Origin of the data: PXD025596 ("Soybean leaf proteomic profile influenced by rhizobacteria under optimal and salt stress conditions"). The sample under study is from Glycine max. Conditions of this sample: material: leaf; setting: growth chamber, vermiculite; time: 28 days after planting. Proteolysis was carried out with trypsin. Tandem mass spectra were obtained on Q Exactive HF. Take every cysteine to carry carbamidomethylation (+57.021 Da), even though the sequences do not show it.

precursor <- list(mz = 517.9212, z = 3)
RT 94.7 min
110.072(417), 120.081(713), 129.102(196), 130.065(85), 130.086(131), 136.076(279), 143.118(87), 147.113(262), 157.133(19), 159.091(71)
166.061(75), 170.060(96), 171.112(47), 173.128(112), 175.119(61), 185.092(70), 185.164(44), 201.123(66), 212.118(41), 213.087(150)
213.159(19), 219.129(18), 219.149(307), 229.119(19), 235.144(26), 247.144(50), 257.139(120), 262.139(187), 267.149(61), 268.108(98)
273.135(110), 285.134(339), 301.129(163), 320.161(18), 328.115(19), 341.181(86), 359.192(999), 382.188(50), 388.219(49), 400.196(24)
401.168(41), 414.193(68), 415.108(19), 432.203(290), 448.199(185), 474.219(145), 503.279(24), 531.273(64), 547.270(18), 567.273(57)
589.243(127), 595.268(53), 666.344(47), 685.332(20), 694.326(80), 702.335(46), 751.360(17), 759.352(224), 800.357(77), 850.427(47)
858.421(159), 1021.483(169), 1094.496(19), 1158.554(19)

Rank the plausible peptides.
VFFHYVGLDDPDK [99%]

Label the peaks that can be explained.
110.072  imm(H)
120.081  imm(F)
129.102  y1-18
130.086  y1-17
136.076  imm(Y)
143.118  internal GL-28
147.113  y1
171.112  internal GL
185.092  internal DP-28
201.123  internal LD-28
213.087  internal DP
219.149  a2
229.119  internal LD
247.144  b2
257.139  internal FH-28
262.139  y2
273.135  internal HY-28
285.134  internal FH
301.129  internal HY
320.161  internal YVG
328.115  internal DDP
341.181  y3-18
359.192  y3
400.196  internal HYV
401.168  internal GLDD
432.203  internal FFH
448.199  internal FHY
474.219  y4
503.279  a4
531.273  b4
547.270  internal FHYV
589.243  y5
595.268  internal FFHY
666.344  a5
694.326  b5
702.335  y6
759.352  y7
850.427  b7
858.421  y8
1021.483  y9
1158.554  y10

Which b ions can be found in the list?
b2, b4, b5 and b7.

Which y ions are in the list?
y1, y2, y3, y4, y5, y6, y7, y8, y9 and y10.

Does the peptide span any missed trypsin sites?
No site was missed.